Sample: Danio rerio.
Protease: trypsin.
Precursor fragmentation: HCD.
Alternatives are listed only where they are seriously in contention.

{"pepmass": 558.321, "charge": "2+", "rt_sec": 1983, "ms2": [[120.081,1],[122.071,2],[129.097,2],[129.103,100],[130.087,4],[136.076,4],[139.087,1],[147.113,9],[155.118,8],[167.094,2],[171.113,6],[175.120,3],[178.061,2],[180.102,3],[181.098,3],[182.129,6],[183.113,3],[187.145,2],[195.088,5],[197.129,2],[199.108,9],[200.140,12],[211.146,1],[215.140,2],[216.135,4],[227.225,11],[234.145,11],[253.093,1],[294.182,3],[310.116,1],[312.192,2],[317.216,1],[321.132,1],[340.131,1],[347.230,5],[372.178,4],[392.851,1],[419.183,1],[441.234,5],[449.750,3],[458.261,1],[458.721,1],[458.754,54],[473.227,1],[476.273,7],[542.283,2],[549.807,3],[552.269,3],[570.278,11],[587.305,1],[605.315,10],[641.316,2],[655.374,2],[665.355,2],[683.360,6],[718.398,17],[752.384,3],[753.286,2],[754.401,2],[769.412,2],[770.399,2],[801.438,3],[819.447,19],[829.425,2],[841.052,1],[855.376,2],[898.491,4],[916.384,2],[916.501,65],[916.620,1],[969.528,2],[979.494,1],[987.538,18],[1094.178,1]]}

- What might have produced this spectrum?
  KAPTIEELSK
Estimated confidence: very strong

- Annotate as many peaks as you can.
  y1-H2O 129.10
y1-NH3 130.09
y1 147.11
internal PT-CO 171.11
internal PT-H2O 181.10
b2-H2O 182.13
b2-NH3 183.11
internal TI-CO 187.15
internal TI-H2O 197.13
internal PT 199.11
b2 200.14
internal TI 215.14
y2-H2O 216.14
y2 234.15
internal PTI-H2O 294.18
internal PTI 312.19
y3 347.23
internal IEE 372.18
internal PTIE 441.23
y8-H2O++ 449.75
y4-H2O 458.26
y8++ 458.75
internal TIEE 473.23
y4 476.27
parent-NH3++ 549.81
internal PTIEE 570.28
y5-H2O 587.31
y5 605.32
internal PTIEEL 683.36
y6 718.40
b7-NH3 752.38
b7 769.41
y7-H2O 801.44
y7 819.45
y8-H2O 898.49
y8 916.50
b9 969.53
y9 987.54

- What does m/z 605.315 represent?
  The signal at m/z 605.315 is annotated y5: the last 5 residues (EELSK), charge 1+.